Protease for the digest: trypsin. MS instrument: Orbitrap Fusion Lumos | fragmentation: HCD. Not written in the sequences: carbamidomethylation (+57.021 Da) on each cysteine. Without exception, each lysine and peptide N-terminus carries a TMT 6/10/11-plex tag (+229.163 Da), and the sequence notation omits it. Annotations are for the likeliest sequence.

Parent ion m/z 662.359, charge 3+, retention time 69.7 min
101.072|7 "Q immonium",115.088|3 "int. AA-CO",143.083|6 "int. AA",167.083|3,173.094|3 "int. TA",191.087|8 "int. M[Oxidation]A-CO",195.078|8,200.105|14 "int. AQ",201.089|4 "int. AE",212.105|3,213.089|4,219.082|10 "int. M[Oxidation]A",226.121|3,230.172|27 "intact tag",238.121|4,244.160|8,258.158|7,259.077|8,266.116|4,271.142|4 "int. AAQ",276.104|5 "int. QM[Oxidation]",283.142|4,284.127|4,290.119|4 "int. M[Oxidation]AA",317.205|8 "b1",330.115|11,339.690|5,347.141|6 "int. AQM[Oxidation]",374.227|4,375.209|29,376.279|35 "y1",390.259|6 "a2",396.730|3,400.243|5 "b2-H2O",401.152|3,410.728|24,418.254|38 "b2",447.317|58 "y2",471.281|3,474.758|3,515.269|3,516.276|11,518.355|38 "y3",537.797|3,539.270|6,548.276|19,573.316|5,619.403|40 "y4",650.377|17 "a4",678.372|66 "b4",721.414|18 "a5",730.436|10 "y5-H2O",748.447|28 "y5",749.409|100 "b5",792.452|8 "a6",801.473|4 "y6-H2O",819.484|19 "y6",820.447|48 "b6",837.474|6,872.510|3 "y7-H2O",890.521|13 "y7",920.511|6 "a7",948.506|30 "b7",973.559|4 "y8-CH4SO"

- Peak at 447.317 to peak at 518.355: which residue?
  The two peaks differ by 71.038; this matches alanine (A), residue mass 71.037.

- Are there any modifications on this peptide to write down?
  Yes. To report: oxidation on M8.

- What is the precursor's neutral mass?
  M = (m/z − 1.00728) × 3 = 1984.055 Da.

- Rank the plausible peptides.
  STPYAAQM[Oxidation]AAETAAK
Certainty: 99%